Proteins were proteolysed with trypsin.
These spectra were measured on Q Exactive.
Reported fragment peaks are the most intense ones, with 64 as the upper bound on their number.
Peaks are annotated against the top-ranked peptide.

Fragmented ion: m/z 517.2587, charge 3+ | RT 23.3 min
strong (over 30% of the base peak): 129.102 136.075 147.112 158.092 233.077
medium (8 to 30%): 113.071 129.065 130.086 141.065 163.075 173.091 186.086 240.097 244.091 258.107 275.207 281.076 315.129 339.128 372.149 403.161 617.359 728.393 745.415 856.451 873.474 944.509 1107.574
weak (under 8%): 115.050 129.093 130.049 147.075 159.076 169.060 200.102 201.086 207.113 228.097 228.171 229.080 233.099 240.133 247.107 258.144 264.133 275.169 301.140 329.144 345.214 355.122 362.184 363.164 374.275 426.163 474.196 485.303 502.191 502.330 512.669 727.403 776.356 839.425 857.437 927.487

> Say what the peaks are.
y1-18 129.102, a2 158.092, Y immonium 136.075, y1 147.112, y1-17 130.086, b2 186.086, y2 275.207, y5 617.359, y8 944.509, y6 745.415, y7-17 856.451, y7 873.474, b3 315.129, y9 1107.574, int. QQD 372.149, y6-17 728.393, y4 502.330, int. QYA 363.164, b2-17 169.060, y3 374.275, y4-17 485.303, int. AEQ 329.144, y8-17 927.487, y6-18 727.403, b4-17 426.163

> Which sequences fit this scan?
NAEQYAQQDQVKK
ID confidence: very strong

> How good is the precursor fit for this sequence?
Expected m/z 517.2584; deviation +0.7 ppm.

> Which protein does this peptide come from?
Heat shock 70 kDa protein cognate 5 (A0A8R2A5K5), residues 557 to 569.